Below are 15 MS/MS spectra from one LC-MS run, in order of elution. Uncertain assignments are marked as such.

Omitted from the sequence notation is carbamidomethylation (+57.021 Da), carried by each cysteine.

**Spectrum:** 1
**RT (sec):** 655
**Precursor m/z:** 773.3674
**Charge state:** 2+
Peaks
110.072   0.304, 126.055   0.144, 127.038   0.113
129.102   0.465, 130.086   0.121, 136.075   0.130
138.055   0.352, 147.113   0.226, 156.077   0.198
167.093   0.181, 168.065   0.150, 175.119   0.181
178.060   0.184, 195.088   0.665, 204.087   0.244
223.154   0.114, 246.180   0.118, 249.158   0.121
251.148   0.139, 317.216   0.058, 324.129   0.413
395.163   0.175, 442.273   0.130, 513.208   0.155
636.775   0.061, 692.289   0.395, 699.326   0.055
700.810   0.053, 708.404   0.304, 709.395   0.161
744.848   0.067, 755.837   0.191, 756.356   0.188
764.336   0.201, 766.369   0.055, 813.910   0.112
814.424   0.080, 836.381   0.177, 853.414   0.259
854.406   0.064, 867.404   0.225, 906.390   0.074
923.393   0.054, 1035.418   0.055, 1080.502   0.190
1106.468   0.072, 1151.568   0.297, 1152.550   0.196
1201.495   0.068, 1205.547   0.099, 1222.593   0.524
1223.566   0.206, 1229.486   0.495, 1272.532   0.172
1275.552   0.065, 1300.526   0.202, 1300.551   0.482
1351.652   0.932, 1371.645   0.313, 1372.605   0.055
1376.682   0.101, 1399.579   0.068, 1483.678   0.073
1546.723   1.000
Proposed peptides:
* GHEAANVTGPSGEAVK, carrying a sodium ion in place of a proton (+21.982 Da) at an undetermined site, 90%
Protein's organism: Apis mellifera
Explained peaks: [(110.07, "imm(H)"), (129.10, "y1-H2O"), (130.09, "y1-NH3"), (147.11, "y1"), (167.09, "a2"), (195.09, "b2"), (246.18, "y2"), (317.22, "y3"), (324.13, "b3"), (395.16, "b4"), (744.85, "y15 2+"), (766.37, "y8"), (867.40, "y9"), (1151.57, "y12"), (1222.59, "y13"), (1300.55, "b14"), (1351.65, "y14")]

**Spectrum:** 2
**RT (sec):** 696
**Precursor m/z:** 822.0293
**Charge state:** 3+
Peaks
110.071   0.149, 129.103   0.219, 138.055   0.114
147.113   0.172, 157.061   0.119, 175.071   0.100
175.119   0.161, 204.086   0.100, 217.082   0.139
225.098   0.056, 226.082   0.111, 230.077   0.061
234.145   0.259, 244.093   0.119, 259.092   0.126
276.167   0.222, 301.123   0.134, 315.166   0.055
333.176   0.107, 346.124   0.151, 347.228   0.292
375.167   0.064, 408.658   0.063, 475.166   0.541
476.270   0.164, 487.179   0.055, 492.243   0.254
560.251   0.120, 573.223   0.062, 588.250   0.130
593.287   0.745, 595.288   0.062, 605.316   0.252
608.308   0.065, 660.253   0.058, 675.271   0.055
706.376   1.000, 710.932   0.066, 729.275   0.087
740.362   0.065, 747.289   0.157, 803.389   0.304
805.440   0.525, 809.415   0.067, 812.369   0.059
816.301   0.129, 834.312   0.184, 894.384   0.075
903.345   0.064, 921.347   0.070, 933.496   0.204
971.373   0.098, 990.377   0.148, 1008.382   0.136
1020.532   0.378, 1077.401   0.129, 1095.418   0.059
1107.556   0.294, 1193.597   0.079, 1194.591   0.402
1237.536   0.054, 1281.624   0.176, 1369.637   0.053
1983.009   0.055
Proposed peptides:
* HSSSSSSSSSSSSSSSSQVITSETR isolated at M+1, 99%
Intensity explained: 59%
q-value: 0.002
Protein's organism: Apis mellifera
Explained peaks: [(110.07, "imm(H)"), (157.06, "int SS-H2O"), (175.07, "int SS"), (175.12, "y1"), (217.08, "int SE"), (225.10, "b2"), (276.17, "y2"), (315.17, "int SQV"), (408.66, "b9-H2O 2+"), (492.24, "y4"), (573.22, "b6"), (593.29, "y5"), (660.25, "b7"), (706.38, "y6"), (729.28, "b8-H2O"), (747.29, "b8"), (805.44, "y7"), (816.30, "b9-H2O"), (834.31, "b9"), (903.35, "b10-H2O"), (921.35, "b10"), (933.50, "y8"), (990.38, "b11-H2O"), (1008.38, "b11"), (1020.53, "y9"), (1077.40, "b12-H2O"), (1095.42, "b12"), (1107.56, "y10"), (1194.59, "y11"), (1281.62, "y12")]

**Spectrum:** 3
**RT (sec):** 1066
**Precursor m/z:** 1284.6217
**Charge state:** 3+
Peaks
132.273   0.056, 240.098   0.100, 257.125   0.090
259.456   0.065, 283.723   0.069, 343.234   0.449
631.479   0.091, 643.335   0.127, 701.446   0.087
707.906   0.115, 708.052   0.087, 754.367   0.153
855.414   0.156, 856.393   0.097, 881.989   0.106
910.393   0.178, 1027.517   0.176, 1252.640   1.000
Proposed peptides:
* TAPPTTNATATTPTTTSQQQSQQQQPQQQQNADPVK isolated at M+1, 60%
* another sequence or form, 40%
Explained peaks: [(257.13, "int QQ"), (343.23, "y3"), (643.34, "y6"), (754.37, "b8"), (855.41, "b9"), (1027.52, "b11"), (1252.64, "y11")]

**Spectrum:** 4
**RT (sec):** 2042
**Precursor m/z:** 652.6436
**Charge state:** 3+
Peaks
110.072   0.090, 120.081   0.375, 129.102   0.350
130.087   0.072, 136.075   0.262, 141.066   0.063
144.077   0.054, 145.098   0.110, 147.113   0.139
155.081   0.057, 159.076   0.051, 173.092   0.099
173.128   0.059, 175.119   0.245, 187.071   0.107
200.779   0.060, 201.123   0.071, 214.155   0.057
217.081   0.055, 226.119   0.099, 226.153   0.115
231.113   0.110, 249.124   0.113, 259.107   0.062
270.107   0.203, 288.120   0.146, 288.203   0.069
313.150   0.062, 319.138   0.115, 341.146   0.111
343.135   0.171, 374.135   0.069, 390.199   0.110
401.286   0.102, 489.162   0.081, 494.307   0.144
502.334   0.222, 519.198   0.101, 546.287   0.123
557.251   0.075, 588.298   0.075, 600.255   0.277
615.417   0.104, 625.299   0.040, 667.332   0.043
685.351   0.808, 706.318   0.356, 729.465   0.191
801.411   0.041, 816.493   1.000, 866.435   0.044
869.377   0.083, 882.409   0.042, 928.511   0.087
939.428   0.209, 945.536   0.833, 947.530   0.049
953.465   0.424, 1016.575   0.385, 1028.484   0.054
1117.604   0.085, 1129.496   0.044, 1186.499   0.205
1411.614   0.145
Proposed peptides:
* NGFPKPQGPYYCGVGADK isolated at M+1, 99%
Intensity explained: 24%
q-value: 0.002
Protein's organism: Apis mellifera
Explained peaks: [(120.08, "imm(F)"), (129.10, "y1-H2O"), (130.09, "y1-NH3"), (136.08, "imm(Y)"), (144.08, "a2"), (147.11, "y1"), (319.14, "b3"), (390.20, "y4"), (546.29, "y6"), (625.30, "b11 2+"), (706.32, "y7"), (869.38, "y8"), (1129.50, "y10"), (1186.50, "y11"), (1411.61, "y13")]

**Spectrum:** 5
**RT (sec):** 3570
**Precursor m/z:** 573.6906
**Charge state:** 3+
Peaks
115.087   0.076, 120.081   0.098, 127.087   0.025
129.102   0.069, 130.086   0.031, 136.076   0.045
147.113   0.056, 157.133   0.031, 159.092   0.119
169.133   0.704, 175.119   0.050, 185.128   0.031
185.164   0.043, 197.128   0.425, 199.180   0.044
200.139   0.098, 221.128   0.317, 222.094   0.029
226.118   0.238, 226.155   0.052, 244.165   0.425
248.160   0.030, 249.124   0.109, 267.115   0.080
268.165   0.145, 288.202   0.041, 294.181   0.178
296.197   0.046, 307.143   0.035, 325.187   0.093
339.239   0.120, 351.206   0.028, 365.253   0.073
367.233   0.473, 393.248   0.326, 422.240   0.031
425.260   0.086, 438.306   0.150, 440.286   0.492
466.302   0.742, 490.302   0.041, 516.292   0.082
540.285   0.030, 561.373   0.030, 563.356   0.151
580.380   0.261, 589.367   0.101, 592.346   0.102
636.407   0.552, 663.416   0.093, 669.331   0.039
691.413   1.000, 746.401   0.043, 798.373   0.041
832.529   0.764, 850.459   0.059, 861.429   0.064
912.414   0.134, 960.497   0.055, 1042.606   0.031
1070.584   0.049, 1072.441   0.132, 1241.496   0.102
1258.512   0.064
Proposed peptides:
* VPVAVPQPVPVPVPVPK, 99%
Intensity explained: 74%
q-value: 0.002
Protein's organism: Apis mellifera
Explained peaks: [(129.10, "y1-H2O"), (130.09, "y1-NH3"), (147.11, "y1"), (169.13, "a2"), (197.13, "b2"), (226.12, "int PQ"), (226.16, "y2-H2O"), (244.17, "y2"), (268.17, "int PVA"), (294.18, "int PVP"), (296.20, "b3"), (325.19, "int VPQ"), (339.24, "a4"), (367.23, "b4"), (393.25, "int PVPV"), (422.24, "int VPQP"), (438.31, "a5"), (440.29, "y4"), (466.30, "b5"), (490.30, "int PVPVP"), (563.36, "b6"), (589.37, "int PVPVPV"), (592.35, "int PVAVPQ"), (636.41, "y6"), (663.42, "a7"), (691.41, "b7"), (832.53, "y8")]

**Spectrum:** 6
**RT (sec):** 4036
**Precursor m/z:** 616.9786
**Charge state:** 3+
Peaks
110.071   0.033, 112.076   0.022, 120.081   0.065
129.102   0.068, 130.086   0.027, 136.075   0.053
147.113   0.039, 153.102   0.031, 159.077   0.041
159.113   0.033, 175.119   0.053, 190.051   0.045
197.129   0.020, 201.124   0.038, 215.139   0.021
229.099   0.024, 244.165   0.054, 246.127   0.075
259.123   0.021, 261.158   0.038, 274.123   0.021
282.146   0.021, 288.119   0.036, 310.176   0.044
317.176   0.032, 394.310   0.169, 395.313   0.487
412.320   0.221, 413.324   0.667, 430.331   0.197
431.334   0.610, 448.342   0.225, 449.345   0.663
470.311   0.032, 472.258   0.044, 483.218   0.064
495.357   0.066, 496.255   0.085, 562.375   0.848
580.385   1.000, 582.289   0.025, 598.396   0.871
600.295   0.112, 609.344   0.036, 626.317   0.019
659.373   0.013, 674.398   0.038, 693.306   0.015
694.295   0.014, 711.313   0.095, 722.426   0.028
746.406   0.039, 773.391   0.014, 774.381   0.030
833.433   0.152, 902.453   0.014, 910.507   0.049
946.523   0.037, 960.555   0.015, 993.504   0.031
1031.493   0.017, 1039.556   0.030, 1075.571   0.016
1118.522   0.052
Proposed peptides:
* PMPPSSNVESTLIWYK, 90%
Intensity explained: 7%
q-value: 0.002
Protein's organism: Apis mellifera
Explained peaks: [(129.10, "y1-H2O"), (130.09, "y1-NH3"), (136.08, "imm(Y)"), (147.11, "y1"), (229.10, "b2"), (310.18, "y2"), (496.26, "y3"), (609.34, "y4"), (693.31, "b7-H2O"), (694.30, "b7-NH3"), (711.31, "b7"), (722.43, "y5"), (910.51, "y7"), (1039.56, "y8")]

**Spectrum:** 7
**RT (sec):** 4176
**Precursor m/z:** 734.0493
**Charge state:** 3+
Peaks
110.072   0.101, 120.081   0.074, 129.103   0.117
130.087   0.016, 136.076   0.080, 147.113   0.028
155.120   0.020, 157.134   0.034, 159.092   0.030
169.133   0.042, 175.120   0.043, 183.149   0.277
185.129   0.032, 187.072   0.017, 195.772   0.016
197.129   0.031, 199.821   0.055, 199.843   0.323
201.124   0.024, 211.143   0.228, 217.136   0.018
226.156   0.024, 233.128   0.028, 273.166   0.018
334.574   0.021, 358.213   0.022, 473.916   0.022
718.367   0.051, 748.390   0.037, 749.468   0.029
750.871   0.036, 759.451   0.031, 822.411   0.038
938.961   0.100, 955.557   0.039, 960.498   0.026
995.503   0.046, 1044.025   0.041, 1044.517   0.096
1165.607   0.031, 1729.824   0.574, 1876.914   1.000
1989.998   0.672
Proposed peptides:
* IPIFSAAGLPHNEIAAQICR, carrying a sodium ion in place of a proton (+21.982 Da) at an undetermined site, 40%
* another sequence or form, 60%
Explained peaks: [(110.07, "imm(H)"), (120.08, "imm(F)"), (157.13, "int IA-CO"), (175.12, "y1"), (183.15, "a2"), (185.13, "int IA"), (211.14, "b2"), (358.21, "int PIF"), (718.37, "y6"), (750.87, "y13 2+"), (938.96, "y17 2+"), (995.50, "y18 2+"), (1044.03, "y19 2+"), (1876.91, "y17"), (1990.00, "y18")]

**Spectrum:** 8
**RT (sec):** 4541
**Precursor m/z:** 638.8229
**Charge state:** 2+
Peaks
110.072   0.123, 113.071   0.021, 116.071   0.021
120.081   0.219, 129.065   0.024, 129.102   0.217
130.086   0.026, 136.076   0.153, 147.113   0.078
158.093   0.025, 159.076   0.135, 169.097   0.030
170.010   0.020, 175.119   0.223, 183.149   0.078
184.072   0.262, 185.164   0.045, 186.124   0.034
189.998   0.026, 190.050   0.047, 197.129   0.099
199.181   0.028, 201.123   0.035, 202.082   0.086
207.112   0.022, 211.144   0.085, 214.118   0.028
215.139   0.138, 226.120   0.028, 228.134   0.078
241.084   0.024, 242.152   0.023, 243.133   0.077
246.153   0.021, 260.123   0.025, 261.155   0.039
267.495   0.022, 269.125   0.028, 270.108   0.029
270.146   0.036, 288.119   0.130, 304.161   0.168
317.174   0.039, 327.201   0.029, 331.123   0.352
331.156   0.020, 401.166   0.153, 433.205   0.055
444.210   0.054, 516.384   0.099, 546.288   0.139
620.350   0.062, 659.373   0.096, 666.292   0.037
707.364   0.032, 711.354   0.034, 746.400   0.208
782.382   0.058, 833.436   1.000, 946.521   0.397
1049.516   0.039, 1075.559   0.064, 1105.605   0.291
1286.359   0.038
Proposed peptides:
* (carb)-SAEISSILEER, 90%
Intensity explained: 53%
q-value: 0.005
Protein's organism: Apis mellifera
Explained peaks: [(158.09, "y1-NH3"), (175.12, "y1"), (184.07, "b2-H2O"), (201.12, "int IS"), (202.08, "b2"), (215.14, "int EI-CO"), (243.13, "int EI"), (304.16, "y2"), (331.12, "b3"), (433.21, "y3"), (444.21, "b4"), (546.29, "y4"), (659.37, "y5"), (746.40, "y6"), (833.44, "y7"), (946.52, "y8"), (1075.56, "y9")]

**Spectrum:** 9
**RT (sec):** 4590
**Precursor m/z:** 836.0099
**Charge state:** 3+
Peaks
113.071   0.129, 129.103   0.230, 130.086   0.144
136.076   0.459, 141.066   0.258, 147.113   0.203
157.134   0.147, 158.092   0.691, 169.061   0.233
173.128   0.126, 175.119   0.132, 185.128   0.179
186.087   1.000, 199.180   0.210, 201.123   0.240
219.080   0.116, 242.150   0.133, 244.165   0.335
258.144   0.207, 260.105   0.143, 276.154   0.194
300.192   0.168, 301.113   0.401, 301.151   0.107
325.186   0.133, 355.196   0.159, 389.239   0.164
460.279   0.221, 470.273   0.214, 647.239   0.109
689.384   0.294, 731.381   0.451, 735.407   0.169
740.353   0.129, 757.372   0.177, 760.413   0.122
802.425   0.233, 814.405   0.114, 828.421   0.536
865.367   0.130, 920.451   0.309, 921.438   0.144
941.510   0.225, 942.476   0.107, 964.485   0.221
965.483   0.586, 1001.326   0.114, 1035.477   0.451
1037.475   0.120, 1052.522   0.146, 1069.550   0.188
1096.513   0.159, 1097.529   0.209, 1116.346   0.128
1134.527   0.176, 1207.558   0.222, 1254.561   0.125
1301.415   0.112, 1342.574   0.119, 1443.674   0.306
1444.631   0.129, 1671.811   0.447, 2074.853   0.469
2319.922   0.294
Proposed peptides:
* NADMSEEMQQDAVDCATQALEK with a sodium ion in place of a proton (+21.982 Da); the site is not settled, 90%
Protein's organism: Apis mellifera
Explained peaks: [(129.10, "y1-H2O"), (130.09, "y1-NH3"), (147.11, "y1"), (158.09, "a2"), (169.06, "b2-NH3"), (186.09, "b2"), (258.14, "y2-H2O"), (276.15, "y2"), (301.11, "b3"), (301.15, "int ATQ"), (389.24, "y3"), (460.28, "y4"), (689.38, "y6"), (760.41, "y7"), (865.37, "y15 2+"), (920.45, "y8"), (1035.48, "y9"), (1134.53, "y10"), (1301.42, "b11"), (1342.57, "y12"), (2074.85, "y18")]

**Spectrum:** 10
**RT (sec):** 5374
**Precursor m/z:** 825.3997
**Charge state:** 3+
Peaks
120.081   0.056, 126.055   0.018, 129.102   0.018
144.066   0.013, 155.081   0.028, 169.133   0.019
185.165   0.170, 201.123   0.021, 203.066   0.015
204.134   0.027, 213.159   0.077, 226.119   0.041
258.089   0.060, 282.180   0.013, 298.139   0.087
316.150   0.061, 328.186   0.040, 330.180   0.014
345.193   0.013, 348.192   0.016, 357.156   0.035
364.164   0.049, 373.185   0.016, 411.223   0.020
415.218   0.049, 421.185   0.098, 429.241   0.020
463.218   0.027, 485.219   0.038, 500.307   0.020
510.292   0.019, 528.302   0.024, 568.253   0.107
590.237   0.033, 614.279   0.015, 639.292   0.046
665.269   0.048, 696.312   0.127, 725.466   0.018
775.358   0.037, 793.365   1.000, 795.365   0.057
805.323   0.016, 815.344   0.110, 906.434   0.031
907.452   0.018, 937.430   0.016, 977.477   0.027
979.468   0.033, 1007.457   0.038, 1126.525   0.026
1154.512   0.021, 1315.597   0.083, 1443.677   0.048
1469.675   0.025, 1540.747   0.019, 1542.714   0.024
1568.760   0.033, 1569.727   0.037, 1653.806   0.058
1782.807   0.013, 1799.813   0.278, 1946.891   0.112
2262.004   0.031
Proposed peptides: no confident match

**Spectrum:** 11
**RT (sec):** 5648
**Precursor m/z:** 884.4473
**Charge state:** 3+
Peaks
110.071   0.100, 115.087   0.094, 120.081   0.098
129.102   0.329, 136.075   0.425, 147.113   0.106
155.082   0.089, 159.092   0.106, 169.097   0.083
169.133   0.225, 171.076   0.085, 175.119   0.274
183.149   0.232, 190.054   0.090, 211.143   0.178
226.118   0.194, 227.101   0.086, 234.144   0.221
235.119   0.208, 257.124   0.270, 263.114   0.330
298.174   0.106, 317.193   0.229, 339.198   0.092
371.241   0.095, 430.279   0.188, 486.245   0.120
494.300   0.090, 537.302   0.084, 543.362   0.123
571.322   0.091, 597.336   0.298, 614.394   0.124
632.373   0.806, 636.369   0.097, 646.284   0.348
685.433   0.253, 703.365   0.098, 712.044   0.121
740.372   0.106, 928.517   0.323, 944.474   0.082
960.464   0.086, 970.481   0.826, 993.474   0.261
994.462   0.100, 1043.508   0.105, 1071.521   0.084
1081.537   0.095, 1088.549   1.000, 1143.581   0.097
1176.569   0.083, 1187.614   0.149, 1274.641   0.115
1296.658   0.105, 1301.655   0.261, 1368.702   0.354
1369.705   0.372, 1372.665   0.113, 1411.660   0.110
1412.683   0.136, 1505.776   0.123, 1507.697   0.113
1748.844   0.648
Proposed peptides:
* MASLTP(ox)GFTGADIANVCNEAALIAAR isolated at M+1, 90%
Intensity explained: 24%
Protein's organism: Apis mellifera
Explained peaks: [(120.08, "imm(F)"), (175.12, "y1"), (317.19, "y3"), (430.28, "y4"), (543.36, "y5"), (614.39, "y6"), (685.43, "y7"), (928.52, "y9"), (1071.52, "y10-NH3"), (1088.55, "y10"), (1187.61, "y11"), (1301.66, "y12")]

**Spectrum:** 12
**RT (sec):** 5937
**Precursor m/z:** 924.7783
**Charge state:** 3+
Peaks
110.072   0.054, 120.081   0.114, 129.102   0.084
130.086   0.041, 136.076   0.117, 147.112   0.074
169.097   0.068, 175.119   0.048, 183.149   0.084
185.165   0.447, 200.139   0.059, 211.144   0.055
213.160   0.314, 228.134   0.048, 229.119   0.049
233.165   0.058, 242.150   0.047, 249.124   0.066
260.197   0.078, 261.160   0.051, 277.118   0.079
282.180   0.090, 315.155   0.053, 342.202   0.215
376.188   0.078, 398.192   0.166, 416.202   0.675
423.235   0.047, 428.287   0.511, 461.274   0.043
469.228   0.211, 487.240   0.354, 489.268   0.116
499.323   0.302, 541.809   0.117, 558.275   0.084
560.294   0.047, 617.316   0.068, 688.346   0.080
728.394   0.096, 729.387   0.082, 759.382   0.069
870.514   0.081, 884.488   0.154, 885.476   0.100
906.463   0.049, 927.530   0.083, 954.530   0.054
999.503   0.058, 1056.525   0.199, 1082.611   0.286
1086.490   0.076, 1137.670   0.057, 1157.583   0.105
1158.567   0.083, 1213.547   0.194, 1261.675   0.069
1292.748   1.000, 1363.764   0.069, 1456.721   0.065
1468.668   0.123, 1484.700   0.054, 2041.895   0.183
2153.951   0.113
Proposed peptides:
* IVEFLQSMNEISAMTGDGVNDAPALK with a sodium ion in place of a proton (+21.982 Da); the site is not settled, 90%
Protein's organism: Apis mellifera
Explained peaks: [(120.08, "imm(F)"), (129.10, "y1-H2O"), (130.09, "y1-NH3"), (147.11, "y1"), (185.17, "a2"), (213.16, "b2"), (260.20, "y2"), (282.18, "int PAL"), (342.20, "b3"), (376.19, "int VEF"), (428.29, "y4"), (461.27, "a4"), (489.27, "b4"), (499.32, "y5"), (728.39, "y7"), (884.49, "y9"), (999.50, "y10"), (1056.53, "y11"), (1157.58, "y12"), (1213.55, "b10"), (1484.70, "b13"), (2153.95, "y21-NH3")]

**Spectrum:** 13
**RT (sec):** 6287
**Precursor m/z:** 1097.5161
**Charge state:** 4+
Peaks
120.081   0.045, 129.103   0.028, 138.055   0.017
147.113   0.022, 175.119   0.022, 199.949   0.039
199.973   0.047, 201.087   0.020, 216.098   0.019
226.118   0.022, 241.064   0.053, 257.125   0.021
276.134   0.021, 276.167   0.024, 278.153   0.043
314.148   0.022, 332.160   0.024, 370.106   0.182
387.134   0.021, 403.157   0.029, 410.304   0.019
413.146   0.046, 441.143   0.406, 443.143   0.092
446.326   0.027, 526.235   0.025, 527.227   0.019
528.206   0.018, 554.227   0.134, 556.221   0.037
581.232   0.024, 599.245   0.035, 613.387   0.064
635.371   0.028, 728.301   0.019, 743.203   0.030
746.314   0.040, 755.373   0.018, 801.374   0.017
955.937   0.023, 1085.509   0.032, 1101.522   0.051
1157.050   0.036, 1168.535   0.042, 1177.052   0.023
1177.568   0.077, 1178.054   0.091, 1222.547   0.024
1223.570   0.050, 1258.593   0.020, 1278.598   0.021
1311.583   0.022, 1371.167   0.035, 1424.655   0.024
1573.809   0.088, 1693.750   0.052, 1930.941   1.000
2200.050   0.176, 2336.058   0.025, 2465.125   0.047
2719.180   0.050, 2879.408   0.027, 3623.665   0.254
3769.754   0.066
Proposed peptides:
* SNTGGQAFPQCVFDHWQILPGDPMEPNSRPYQVVQETR isolated at M+1, 25%
* SN(deam)TGGQAFPQCVFDHWQILPGDPMEPNSRPYQVVQETR, 25%
* SNTGGQAFPQCVFDHWQ(deam)ILPGDPMEPNSRPYQVVQETR, 10%
* another sequence or form, 40%
Explained peaks (best match): [(120.08, "imm(F)"), (175.12, "y1"), (216.10, "int NT"), (226.12, "int PQ"), (257.13, "int GQA"), (276.17, "y2"), (314.15, "int GGQA"), (528.21, "b6-NH3"), (599.25, "b7-NH3"), (746.31, "b8-NH3"), (1573.81, "y13"), (1930.94, "y16"), (2200.05, "y19")]

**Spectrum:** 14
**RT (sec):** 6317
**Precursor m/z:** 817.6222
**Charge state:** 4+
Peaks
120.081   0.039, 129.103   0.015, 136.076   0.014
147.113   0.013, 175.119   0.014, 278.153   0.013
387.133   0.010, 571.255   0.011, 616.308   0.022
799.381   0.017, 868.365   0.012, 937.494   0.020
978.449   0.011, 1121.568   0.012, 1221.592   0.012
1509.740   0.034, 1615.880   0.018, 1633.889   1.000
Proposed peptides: unidentified

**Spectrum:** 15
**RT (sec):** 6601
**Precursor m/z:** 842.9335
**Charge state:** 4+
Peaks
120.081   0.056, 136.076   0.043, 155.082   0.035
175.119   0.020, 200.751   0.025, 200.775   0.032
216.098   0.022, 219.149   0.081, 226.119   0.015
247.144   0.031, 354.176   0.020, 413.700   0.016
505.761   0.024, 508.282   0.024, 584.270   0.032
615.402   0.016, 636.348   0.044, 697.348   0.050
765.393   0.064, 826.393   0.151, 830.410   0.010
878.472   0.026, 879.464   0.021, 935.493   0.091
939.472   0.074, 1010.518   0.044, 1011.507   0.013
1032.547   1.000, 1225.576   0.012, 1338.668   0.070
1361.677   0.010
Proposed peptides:
* FVPGAGATEIELASQLSTYADTLPGLEQYAVR isolated at M+1, 90%
Intensity explained: 72%
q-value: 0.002
Protein's organism: Apis mellifera
Explained peaks: [(120.08, "imm(F)"), (136.08, "imm(Y)"), (155.08, "int PG"), (175.12, "y1"), (216.10, "int SQ"), (219.15, "a2"), (226.12, "int PGA"), (247.14, "b2"), (354.18, "int PGAGA"), (636.35, "y5"), (765.39, "y6"), (830.41, "b9"), (878.47, "y7"), (935.49, "y8"), (1032.55, "y9")]

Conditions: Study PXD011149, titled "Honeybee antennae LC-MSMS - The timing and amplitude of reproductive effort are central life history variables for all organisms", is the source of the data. Sample species: Apis mellifera. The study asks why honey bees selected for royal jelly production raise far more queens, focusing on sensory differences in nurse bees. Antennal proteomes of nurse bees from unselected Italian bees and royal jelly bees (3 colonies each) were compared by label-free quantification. The sample was digested using trypsin. The mass spectrometer was Q Exactive.